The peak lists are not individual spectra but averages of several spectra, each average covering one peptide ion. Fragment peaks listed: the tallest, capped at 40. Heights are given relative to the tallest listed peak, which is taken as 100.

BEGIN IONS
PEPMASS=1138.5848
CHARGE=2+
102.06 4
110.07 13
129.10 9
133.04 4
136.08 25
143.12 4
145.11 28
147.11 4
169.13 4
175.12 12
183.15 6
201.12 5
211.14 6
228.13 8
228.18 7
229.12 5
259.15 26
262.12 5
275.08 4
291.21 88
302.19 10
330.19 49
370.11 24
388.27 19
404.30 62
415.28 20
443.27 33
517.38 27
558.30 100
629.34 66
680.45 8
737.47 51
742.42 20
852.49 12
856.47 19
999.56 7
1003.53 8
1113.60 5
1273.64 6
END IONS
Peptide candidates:
#1 [iTRAQ4plex]-NAIDALNFC[Carbamidomethyl]NFDGYILK[iTRAQ4plex], 99%
Modified residues: an iTRAQ 4-plex tag on the N-terminus, carbamidomethylation on C9 and an iTRAQ 4-plex tag on K17
Elemental formula: C98[13C]6H158N24[15N]2O29S
Monoisotopic mass: 2275.1551 Da
Fragment matches:
133.04	imm C(cam)
136.08	imm Y
145.11	whole tag
201.12	internal ID-CO
228.13	internal LN
229.12	internal ID
259.15	b1+
262.12	internal NF
275.08	internal C[Carbamidomethyl]N
291.21	y1+
302.19	a2+
330.19	b2+
404.30	y2+
415.28	a3+
443.27	b3+
517.38	y3+
558.30	b4+
629.34	b5+
680.45	y4+
737.47	y5+
742.42	b6+
852.49	y6+
856.47	b7+
999.56	y7+
1003.53	b8+
1113.60	y8+
1273.64	y9+

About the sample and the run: This one is from Plasmodium falciparum. Fragmentation by HCD.